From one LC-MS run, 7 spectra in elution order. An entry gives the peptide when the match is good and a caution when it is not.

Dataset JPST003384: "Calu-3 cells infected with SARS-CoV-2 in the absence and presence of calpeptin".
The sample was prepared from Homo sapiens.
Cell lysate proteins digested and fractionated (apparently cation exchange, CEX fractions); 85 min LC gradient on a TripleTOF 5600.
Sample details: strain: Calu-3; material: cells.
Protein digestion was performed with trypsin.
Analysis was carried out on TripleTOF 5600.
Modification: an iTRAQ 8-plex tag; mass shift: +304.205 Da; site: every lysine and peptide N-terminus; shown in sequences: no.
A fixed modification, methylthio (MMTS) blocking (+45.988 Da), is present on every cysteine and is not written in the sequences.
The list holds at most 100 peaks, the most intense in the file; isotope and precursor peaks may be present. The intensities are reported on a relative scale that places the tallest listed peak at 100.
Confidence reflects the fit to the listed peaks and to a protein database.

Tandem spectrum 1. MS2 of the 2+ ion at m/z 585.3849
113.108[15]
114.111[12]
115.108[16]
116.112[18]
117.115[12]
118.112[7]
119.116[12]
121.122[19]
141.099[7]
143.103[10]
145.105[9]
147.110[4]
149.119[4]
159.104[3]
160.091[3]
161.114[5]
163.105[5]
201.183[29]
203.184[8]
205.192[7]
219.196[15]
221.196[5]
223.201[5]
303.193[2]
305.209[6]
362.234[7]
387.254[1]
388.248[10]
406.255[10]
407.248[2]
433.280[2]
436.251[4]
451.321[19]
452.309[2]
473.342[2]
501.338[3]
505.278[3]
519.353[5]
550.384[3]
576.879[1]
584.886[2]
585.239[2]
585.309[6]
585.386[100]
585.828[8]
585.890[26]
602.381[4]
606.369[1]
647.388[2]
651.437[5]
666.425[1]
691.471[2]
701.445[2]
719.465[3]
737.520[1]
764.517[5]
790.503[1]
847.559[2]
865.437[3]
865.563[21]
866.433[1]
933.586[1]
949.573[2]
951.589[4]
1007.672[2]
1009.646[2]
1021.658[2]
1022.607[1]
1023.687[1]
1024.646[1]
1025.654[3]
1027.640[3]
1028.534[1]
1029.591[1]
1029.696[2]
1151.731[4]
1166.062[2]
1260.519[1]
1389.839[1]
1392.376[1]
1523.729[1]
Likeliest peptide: TLLLLHR, about even; else TLILLHR, about even
Peak labels under the best match:
mz,ion
113.11,reporter
114.11,reporter
115.11,reporter
116.11,reporter
117.12,reporter
118.11,reporter
119.12,reporter
121.12,reporter
406.26,b1
407.25,y3-H2O
501.34,b2-H2O
519.35,b2
576.88,parent-NH3++
585.39,parent++
585.89,parent++ 13C
651.44,y5
764.52,y6

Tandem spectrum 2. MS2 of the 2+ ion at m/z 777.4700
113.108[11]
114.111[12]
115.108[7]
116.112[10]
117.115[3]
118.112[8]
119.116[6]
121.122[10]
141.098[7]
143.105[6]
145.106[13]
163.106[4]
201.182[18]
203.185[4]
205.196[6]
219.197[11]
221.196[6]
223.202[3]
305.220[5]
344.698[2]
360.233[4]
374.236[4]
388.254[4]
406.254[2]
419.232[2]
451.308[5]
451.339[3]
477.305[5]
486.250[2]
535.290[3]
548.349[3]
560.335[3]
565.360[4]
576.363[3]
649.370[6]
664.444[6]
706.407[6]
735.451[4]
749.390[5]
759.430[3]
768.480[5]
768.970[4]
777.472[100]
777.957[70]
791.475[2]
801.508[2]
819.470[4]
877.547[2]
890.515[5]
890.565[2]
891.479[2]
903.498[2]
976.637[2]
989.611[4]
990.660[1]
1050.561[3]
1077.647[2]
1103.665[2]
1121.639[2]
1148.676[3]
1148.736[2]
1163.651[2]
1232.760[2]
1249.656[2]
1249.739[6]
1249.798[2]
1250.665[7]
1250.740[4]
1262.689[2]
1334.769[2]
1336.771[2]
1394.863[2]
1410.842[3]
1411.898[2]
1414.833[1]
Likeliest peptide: TATQLAVNK, highly likely
PTMs: only the fixed ones
Intensity explained: 46%
Peak labels:
mz,ion
113.11,reporter
114.11,reporter
115.11,reporter
116.11,reporter
117.12,reporter
118.11,reporter
119.12,reporter
121.12,reporter
406.25,b1
451.31,y1
477.31,b2
560.34,b3-H2O
565.36,y2
706.41,b4
735.45,y4
768.48,parent-H2O++
768.97,parent-NH3++
777.47,parent++
819.47,b5
890.52,b6
989.61,b7
1077.65,y7
1148.68,y8

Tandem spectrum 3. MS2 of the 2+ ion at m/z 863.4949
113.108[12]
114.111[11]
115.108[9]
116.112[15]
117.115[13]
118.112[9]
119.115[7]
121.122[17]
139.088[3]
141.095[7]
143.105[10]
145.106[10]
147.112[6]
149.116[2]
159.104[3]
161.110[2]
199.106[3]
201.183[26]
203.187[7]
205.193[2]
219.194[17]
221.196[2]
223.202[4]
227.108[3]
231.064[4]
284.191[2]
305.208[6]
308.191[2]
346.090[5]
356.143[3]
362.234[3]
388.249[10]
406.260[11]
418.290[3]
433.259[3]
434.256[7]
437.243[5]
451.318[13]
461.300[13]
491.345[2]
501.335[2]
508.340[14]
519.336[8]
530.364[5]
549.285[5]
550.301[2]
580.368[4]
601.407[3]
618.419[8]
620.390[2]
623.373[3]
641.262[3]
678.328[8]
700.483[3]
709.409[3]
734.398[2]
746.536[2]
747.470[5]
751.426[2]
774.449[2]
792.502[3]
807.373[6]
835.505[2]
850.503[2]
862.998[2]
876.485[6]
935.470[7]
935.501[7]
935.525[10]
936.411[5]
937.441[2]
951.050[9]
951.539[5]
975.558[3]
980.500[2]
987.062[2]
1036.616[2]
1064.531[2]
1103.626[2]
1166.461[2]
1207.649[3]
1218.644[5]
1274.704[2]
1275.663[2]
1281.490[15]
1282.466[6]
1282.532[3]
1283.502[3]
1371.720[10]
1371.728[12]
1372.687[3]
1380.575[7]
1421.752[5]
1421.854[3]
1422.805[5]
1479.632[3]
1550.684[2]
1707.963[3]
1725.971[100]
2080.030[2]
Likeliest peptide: TIVEEVQDGK, almost certain
PTMs: only the fixed ones
Intensity explained: 29%
Peak labels:
mz,ion
113.11,reporter
114.11,reporter
115.11,reporter
116.11,reporter
117.12,reporter
118.11,reporter
119.12,reporter
121.12,reporter
406.26,b1
451.32,y1
491.35,a2
501.34,b2-H2O
508.34,y2
519.34,b2
618.42,b3
623.37,y3
734.40,y4-NH3
747.47,b4
751.43,y4
850.50,y5
876.49,b5
975.56,b6
1103.63,b7
1207.65,y8
1218.64,b8
1275.66,b9

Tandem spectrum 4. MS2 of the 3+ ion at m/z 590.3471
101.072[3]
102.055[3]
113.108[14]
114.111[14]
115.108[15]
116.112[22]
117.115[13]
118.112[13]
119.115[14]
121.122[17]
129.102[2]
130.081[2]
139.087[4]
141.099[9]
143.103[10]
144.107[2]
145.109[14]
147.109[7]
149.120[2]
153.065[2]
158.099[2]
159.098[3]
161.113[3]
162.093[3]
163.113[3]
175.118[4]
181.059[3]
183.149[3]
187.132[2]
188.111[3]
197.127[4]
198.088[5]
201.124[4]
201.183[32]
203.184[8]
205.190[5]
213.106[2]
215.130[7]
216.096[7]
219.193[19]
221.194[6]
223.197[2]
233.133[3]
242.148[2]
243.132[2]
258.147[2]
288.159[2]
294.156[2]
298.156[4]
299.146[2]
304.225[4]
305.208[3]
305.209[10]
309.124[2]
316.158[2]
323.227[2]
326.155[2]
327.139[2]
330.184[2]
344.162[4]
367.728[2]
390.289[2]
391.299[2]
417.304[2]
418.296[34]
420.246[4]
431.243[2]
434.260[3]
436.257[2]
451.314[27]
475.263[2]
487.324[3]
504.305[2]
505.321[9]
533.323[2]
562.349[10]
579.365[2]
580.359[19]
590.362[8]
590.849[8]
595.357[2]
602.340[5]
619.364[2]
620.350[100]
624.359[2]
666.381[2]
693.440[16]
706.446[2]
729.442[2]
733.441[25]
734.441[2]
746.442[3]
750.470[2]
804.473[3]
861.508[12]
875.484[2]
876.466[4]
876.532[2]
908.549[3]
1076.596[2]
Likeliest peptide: ISDIQSQLEK, almost certain
PTMs: only the fixed ones
Intensity explained: 59%
Peak labels:
mz,ion
101.07,imm. Q
102.06,imm. E
113.11,reporter
114.11,reporter
115.11,reporter
116.11,reporter
117.12,reporter
118.11,reporter
119.12,reporter
121.12,reporter
198.09,int(QS-H2O)
216.10,int(QS)
242.15,int(IQ)
243.13,int(LE)
418.30,b1
451.31,y1
487.32,b2-H2O
505.32,b2
562.35,y2-H2O
580.36,y2
602.34,b3-H2O
620.35,b3
693.44,y3
733.44,b4
734.44,b4 13C
804.47,y4-NH3
861.51,b5
908.55,y5
1076.60,b7

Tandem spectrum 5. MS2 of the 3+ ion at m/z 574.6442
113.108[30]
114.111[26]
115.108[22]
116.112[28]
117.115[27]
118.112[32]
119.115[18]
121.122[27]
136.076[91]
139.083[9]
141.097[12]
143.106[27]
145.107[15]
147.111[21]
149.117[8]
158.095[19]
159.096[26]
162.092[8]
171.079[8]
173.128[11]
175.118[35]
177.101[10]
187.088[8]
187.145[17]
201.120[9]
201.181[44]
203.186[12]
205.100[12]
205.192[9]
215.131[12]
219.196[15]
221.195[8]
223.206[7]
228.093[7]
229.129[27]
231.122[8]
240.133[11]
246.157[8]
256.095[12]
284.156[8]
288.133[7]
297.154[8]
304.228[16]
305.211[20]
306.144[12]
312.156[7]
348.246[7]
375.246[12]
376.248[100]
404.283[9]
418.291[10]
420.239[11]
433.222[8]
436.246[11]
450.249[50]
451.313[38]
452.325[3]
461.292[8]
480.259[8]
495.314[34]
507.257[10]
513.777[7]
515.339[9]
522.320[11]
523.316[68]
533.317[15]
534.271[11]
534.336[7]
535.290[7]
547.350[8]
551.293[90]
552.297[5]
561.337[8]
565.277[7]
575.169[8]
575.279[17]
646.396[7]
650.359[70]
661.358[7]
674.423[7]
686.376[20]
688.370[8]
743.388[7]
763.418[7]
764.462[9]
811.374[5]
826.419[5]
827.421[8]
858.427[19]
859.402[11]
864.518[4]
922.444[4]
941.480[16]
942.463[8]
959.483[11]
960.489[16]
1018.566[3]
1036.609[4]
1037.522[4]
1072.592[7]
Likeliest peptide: AFYGDTLVTGFAR, almost certain
PTMs: only the fixed ones
Intensity explained: 54%
Peak labels:
mz,ion
113.11,reporter
114.11,reporter
115.11,reporter
116.11,reporter
117.12,reporter
118.11,reporter
119.12,reporter
121.12,reporter
136.08,imm. Y
175.12,y1
229.13,y2-NH3
246.16,y2
288.13,int(TGF-H2O)
305.21,cleaved tag
306.14,int(TGF)
376.25,b1
433.22,y4-NH3
450.25,y4
495.31,a2
523.32,b2
534.27,y5-NH3
551.29,y5
552.30,y5 13C
650.36,y6
686.38,b3
858.43,b5
959.48,b6

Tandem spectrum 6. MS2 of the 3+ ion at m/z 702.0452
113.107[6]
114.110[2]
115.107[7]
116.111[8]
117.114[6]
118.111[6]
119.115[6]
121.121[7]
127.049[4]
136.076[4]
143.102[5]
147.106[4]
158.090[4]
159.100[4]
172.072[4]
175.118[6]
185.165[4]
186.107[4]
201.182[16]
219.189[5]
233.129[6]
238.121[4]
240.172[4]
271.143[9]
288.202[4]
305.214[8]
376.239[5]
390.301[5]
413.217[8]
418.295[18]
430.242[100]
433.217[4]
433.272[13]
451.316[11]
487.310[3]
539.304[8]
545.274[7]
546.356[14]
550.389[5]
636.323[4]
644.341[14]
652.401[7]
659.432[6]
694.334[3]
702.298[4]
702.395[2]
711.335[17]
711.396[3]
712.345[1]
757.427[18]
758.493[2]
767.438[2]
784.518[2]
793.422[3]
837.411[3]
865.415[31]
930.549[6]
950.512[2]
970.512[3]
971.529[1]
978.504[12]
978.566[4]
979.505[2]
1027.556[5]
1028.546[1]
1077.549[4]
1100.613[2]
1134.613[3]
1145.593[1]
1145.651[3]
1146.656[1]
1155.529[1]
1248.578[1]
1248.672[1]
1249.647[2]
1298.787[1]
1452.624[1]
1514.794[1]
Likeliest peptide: LCSGPGIVGNVLVDPSAR, almost certain
PTMs: only the fixed ones
Intensity explained: 64%
Peak labels:
mz,ion
113.11,reporter
114.11,reporter
115.11,reporter
116.11,reporter
117.11,reporter
118.11,reporter
119.12,reporter
121.12,reporter
158.09,y1-NH3
172.07,int(GN)
175.12,y1
271.14,int(VGN)
305.21,cleaved tag
390.30,a1
413.22,y4-NH3
418.30,b1
430.24,y4
539.30,a2
545.27,y5
636.32,b3-H2O
644.34,y6
711.34,b4
712.35,b4 13C
757.43,y7
865.42,b6
950.51,a7
978.50,b7
979.51,b7 13C
1027.56,y10
1134.61,b9

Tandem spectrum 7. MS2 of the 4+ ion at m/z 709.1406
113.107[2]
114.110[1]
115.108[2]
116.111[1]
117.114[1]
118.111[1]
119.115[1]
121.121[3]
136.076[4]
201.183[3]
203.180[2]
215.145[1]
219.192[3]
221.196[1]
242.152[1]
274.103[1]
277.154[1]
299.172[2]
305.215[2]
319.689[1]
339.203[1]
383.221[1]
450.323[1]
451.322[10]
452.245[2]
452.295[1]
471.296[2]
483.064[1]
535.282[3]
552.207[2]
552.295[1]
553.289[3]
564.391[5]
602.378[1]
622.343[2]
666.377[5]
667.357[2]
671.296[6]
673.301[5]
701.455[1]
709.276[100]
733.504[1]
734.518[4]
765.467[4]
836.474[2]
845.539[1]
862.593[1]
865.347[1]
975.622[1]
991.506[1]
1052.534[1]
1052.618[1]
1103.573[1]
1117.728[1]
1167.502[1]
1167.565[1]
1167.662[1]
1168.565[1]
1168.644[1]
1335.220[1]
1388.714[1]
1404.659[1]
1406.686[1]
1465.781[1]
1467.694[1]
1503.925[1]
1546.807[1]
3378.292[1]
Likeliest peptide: M(+15.99)TLVASEDYGDTLAAIQGLLK, almost certain
PTMs: oxidation on M1
Intensity explained: 27%
Peak labels:
mz,ion
113.11,reporter
114.11,reporter
115.11,reporter
116.11,reporter
117.11,reporter
118.11,reporter
119.12,reporter
121.12,reporter
136.08,imm. Y
274.10,int(GDT)
299.17,int(IQG)
451.32,y1
452.25,b1
535.28,b2-H2O
553.29,b2
564.39,y2
602.38,b3-CH4SO
666.38,b3
734.52,y4
836.47,b5
845.54,y5-NH3
1052.53,b7
1117.73,y8
1167.57,b8
1168.57,b8 13C
1503.93,y12